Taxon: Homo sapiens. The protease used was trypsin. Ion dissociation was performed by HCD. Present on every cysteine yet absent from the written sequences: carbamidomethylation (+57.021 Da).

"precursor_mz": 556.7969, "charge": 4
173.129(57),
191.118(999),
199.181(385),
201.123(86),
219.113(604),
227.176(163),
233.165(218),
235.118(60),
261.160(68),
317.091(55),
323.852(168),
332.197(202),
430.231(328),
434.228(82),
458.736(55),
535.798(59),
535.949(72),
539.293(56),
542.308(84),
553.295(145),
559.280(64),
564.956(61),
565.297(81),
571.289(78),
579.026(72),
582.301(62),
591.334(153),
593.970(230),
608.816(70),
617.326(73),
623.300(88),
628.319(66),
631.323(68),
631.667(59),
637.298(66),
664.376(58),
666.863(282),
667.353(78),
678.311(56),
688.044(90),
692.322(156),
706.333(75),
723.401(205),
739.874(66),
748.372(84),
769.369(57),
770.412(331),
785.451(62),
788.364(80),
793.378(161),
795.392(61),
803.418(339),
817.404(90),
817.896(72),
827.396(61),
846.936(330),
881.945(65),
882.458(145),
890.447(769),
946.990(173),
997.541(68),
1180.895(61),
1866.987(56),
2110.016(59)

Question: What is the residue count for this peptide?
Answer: 19 residues in total.

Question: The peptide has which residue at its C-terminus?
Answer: K = lysine.

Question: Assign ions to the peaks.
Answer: 434.228 (y4) | 571.289 (y5 +H) | 553.295 (y9²⁺) | 617.326 (y10²⁺ +Q) | 666.863 (y11²⁺ +V) | 723.401 (y12²⁺ +L) | 803.418 (y13²⁺ +C) | 535.949 (y13³⁺) | 846.936 (y14²⁺ +S) | 564.956 (y14³⁺) | 890.447 (y15²⁺ +S) | 593.970 (y15³⁺) | 946.990 (y16²⁺ +L) | 631.667 (y16³⁺) | 219.113 (b2 +AF) | 332.197 (b3 +L) | 667.353 (y6-NH3) | 608.816 (y10-NH3²⁺) | 881.945 (y15-NH3²⁺) | 191.118 (a2) | 173.129 (internal LS-CO) | 199.181 (internal LL-CO) | 201.123 (internal LS) | 227.176 (internal LL) | 233.165 (internal FL-CO) | 261.160 (internal FL)

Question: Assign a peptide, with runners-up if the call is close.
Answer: AFLLSSCLVQHQRIHTGEK - 0.99

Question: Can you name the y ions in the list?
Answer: y4, y5, y9, y10, y11, y12, y13, y14, y15 and y16.